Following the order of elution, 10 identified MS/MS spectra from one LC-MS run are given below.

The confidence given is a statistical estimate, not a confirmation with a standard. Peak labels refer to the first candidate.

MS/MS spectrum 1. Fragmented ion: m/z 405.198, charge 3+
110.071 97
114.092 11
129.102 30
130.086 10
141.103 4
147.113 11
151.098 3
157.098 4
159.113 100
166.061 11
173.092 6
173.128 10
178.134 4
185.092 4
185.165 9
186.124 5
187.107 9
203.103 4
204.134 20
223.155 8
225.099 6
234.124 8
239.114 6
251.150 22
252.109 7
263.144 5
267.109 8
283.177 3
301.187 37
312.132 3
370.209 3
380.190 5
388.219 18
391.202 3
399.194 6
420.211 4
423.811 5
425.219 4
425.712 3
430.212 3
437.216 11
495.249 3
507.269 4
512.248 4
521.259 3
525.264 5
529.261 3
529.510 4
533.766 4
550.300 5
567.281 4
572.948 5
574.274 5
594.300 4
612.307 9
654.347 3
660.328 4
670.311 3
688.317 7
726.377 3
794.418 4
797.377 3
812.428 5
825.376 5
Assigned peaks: 147.11 y1; 204.13 y2; 301.19 y3; 151.10 y3(2+); 388.22 y4; 129.10 y1-18; 130.09 y1-17; 186.12 y2-18; 187.11 y2-17; 283.18 y3-18; 370.21 y4-18; 670.31 y8-18; 399.19 precursor-18(3+)
Top hit: GDAGPKGADGSPGK
Match probability: 0.90
Mods: none
Theoretical neutral mass: 1212.5735 Da

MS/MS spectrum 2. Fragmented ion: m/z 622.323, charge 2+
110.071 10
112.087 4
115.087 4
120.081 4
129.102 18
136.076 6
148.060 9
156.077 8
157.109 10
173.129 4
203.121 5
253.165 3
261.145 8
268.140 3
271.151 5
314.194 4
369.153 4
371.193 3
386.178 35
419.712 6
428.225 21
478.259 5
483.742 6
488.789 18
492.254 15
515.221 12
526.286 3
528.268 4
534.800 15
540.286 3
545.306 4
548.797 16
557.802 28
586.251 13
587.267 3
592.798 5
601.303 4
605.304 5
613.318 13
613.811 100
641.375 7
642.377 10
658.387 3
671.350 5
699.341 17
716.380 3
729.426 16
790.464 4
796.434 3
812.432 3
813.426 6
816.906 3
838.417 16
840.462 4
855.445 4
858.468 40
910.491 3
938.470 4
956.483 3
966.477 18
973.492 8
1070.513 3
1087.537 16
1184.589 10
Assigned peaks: 148.06 y1; 261.15 y2; 545.31 y4; 658.39 y5; 729.43 y6; 858.47 y7; 973.49 y8; 1087.54 y9; 271.15 b2; 386.18 b3; 515.22 b4; 699.34 b6; 855.45 b7; 428.23 b7(2+); 492.25 b8(2+); 548.80 b9(2+); 371.19 y3-18; 840.46 y7-18; 1070.51 y9-17; 369.15 b3-17; 838.42 b7-17; 419.71 b7-17(2+); 966.48 b8-17; 483.74 b8-17(2+); 540.29 b9-17(2+); 671.35 a6; 613.32 precursor-18(2+); 613.81 precursor-17(2+); 112.09 immonium R-17
Top hit: RNDEALRQLE
Match probability: 0.99
Mods: none
Theoretical neutral mass: 1242.6317 Da

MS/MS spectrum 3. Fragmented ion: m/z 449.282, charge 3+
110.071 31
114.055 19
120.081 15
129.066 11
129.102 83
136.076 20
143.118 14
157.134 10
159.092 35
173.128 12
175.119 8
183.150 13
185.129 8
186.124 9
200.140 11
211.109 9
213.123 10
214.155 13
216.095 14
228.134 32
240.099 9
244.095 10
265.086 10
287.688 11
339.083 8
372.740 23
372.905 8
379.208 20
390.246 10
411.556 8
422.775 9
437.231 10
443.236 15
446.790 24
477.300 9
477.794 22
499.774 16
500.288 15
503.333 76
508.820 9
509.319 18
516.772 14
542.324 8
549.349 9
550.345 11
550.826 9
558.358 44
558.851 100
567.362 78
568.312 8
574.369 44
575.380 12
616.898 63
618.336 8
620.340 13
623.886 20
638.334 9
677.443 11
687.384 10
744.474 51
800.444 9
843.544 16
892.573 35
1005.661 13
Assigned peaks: 549.35 y4; 677.44 y5; 892.57 y7; 446.79 y7(2+); 1005.66 y8; 503.33 y8(2+); 567.36 y9(2+); 616.90 y10(2+); 114.06 b1; 213.12 b2; 477.30 b8(2+); 558.36 y9-18(2+); 558.85 y9-17(2+); 390.25 b7-18(2+); 185.13 a2; 200.14 VQ-28 internal; 228.13 VQ internal; 120.08 immonium F
Top hit: [+42.0106]-AVQISKKRKFV
Match probability: 0.99
Mods: acetylation on the N-terminus
Theoretical neutral mass: 1344.8242 Da

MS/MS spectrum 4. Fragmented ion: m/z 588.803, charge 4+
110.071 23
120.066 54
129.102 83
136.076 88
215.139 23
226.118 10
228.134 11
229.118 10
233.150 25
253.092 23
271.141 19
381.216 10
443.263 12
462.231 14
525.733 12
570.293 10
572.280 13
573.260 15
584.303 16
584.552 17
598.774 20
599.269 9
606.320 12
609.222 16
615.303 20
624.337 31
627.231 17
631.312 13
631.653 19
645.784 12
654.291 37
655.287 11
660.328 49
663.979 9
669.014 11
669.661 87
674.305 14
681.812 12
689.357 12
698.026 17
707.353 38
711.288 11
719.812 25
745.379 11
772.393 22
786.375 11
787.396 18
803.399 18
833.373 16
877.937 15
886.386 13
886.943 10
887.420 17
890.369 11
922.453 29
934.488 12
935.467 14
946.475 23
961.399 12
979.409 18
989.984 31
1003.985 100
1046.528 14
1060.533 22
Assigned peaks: 120.07 y1; 233.15 y2; 253.09 b2; 674.31 b6; 886.39 b8; 573.26 b10(2+); 886.94 b15(2+); 922.45 b16(2+); 615.30 b16(3+); 1003.99 b17(2+); 669.66 b17(3+); 1060.53 b18(2+); 707.35 b18(3+); 215.14 y2-18; 877.94 b15-18(2+); 584.30 precursor-18(4+); 584.55 precursor-17(4+); 229.12 VE internal; 110.07 immonium H; 136.08 immonium Y
Top hit: DHGARHPDMKKRVEDAYILT
Match probability: 0.90
Mods: none
Theoretical neutral mass: 2351.1804 Da
Further peaks fit a co-eluting peptide: EGDHSTPPSAYGSVKAY [z=3] - 381.22 y3; 624.34 y6; 787.40 y7; 979.41 b10

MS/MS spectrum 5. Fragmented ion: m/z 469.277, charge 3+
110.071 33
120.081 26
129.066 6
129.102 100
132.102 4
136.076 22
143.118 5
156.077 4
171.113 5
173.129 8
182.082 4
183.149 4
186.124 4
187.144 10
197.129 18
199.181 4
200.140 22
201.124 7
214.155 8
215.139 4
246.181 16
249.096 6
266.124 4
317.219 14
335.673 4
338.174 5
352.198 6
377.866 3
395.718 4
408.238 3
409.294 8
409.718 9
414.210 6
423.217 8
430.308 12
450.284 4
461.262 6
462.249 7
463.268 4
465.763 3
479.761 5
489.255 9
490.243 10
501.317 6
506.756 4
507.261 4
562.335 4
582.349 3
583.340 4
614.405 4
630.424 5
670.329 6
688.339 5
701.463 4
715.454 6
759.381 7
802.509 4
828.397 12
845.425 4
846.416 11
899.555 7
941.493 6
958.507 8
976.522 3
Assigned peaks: 246.18 y2; 317.22 y3; 430.31 y4; 630.42 y6; 701.46 y7; 802.51 y8; 899.56 y9; 450.28 y9(2+); 507.26 b4; 976.52 b9; 352.20 b3-18; 489.26 b4-18; 490.24 b4-17; 688.34 b6-17; 759.38 b7-17; 845.43 b8-18; 846.42 b8-17; 423.22 b8-18(2+); 958.51 b9-18; 479.76 b9-18(2+); 214.16 a2; 463.27 precursor-18(3+); 110.07 immonium H
Top hit: QIQHPTASLIAKV
Match probability: 0.99
Mods: none
Theoretical neutral mass: 1404.8089 Da

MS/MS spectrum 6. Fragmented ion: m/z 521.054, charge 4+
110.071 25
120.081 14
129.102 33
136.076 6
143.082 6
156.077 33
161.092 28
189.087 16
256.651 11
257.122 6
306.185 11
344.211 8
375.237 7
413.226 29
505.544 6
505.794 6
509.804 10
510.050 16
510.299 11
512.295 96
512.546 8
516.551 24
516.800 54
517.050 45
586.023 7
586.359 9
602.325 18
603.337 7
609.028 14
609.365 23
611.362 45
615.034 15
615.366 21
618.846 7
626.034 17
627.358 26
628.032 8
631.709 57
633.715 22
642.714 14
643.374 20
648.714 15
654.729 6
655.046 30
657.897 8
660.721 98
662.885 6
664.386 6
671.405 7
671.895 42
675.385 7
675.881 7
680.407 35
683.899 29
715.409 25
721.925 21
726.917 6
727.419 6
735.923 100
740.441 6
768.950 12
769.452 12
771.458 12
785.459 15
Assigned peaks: 156.08 y1; 257.12 y2; 413.23 y3; 512.30 y4; 256.65 y4(2+); 611.36 y5; 306.19 y5(2+); 627.36 y11(2+); 683.90 y12(2+); 740.44 y13(2+); 768.95 y14(2+); 631.71 y17(3+); 660.72 y18(3+); 189.09 b2; 602.33 b6; 715.41 b7; 671.90 b13(2+); 735.92 b14(2+); 785.46 b15(2+); 609.03 b17(3+); 642.71 b18(3+); 618.85 y11-17(2+); 675.39 y12-17(2+); 662.89 b13-18(2+); 726.92 b14-18(2+); 161.09 a2; 516.55 precursor-18(4+); 516.80 precursor-17(4+); 110.07 immonium H; 517.05 precursor-17(4+) 13C; 609.37 b17(3+) 13C; 675.88 y12-17(2+) 13C; 727.42 b14-18(2+) 13C; 769.45 y14(2+) 13C
Top hit: TSSRIGLLTRISGQVVRTH
Match probability: 0.99
Mods: none
Theoretical neutral mass: 2080.1865 Da

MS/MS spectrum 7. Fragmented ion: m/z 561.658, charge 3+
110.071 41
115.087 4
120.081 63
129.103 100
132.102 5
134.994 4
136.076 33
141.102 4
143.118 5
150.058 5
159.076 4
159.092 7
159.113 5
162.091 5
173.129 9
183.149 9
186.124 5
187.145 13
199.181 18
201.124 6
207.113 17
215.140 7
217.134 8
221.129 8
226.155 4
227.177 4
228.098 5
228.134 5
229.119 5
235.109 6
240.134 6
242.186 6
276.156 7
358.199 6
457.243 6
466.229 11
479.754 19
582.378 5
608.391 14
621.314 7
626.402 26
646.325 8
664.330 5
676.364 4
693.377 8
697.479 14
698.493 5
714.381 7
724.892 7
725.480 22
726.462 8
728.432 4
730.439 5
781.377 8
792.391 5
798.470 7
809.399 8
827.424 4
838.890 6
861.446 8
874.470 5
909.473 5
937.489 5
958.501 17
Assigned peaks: 132.10 y1; 457.24 y4; 714.38 y6; 861.45 y7; 958.50 y8; 479.75 y8(2+); 626.40 b6; 215.14 y2-18; 608.39 b6-18; 115.09 a2; 110.07 immonium H; 120.08 immonium F
Top hit: AARLLTVPFEKHSTL
Match probability: 0.90
Mods: none
Theoretical neutral mass: 1681.9515 Da

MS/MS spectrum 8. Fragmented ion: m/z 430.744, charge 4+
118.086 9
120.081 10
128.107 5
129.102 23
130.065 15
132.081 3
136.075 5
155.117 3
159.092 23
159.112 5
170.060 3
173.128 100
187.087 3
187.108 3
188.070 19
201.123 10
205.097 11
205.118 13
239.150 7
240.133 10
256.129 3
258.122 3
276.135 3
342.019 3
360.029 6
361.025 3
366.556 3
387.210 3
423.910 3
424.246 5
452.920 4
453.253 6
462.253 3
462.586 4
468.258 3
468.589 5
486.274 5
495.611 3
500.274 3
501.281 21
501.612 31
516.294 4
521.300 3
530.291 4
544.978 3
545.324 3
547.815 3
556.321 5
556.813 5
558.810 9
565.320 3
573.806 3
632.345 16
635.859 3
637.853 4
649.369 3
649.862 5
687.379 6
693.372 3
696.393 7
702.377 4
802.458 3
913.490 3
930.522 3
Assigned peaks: 118.09 y1; 205.12 y2; 558.81 y10(2+); 632.35 y11(2+); 696.39 y12(2+); 544.98 y14(3+); 201.12 b2; 187.11 y2-18; 521.30 y9-18(2+); 500.27 b9-18(2+); 556.81 b10-18(2+); 173.13 a2; 205.10 FG internal; 258.12 AW internal; 120.08 immonium F; 159.09 immonium W
Top hit: SIQKFGERALKAWSV
Match probability: 0.99
Mods: none
Theoretical neutral mass: 1718.9468 Da

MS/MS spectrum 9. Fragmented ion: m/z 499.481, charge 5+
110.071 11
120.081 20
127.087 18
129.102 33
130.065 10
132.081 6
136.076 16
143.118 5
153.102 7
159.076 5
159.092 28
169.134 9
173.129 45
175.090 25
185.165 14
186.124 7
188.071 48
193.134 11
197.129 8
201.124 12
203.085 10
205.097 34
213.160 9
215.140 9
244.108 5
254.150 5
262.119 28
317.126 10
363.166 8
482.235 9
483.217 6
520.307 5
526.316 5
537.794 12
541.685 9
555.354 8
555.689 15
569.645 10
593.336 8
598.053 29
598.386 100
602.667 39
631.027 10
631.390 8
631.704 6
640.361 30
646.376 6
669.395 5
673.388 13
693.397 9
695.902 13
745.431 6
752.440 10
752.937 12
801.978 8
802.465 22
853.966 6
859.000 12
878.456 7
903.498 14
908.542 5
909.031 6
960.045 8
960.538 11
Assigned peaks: 205.10 y1; 262.12 y2; 363.17 y3; 631.70 y17(3+); 693.40 y19(3+); 203.09 b2; 317.13 b3; 853.97 b16(2+); 569.65 b16(3+); 903.50 b17(2+); 602.67 b17(3+); 960.05 b18(2+); 640.36 b18(3+); 673.39 b19(3+); 244.11 y2-18; 175.09 a2; 120.08 immonium F; 159.09 immonium W; 960.54 b18(2+) 13C
Top hit: AMNVGKARGFFKKGDVVIVLTGW
Match probability: 0.99
Mods: none
Theoretical neutral mass: 2492.3726 Da

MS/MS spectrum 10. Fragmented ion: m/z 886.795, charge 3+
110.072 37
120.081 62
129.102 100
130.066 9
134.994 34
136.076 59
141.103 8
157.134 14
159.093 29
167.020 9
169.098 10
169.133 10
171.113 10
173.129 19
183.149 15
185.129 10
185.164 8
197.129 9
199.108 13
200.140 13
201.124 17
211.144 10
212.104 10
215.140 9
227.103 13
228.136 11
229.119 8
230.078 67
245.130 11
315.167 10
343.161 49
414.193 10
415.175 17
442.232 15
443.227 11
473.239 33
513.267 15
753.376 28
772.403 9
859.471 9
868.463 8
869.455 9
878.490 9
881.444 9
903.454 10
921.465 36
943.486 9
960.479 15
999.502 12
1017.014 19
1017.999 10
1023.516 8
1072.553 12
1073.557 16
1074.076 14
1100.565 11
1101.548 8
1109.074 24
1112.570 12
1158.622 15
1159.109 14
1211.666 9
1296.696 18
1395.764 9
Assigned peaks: 415.18 y3; 753.38 y6; 921.47 y8; 960.48 y17(2+); 1017.01 y18(2+); 1073.56 y19(2+); 1109.07 y20(2+); 1158.62 y21(2+); 230.08 b2; 343.16 b3; 442.23 b4; 513.27 b5; 869.46 b16(2+); 1100.57 y20-17(2+); 315.17 a3; 110.07 immonium H
Top hit: DNLVAILDINRLGQSDPAPLQHQM
Match probability: 0.90
Mods: none
Theoretical neutral mass: 2657.3595 Da

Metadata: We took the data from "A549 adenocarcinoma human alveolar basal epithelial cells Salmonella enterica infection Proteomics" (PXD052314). Species in the dataset: Escherichia coli and Homo sapiens. Conditions of this sample: strain: A549; material: cells. Digestion enzyme: none used. For these measurements the instrument was Orbitrap Exploris 480 and fragmentation was done by HCD.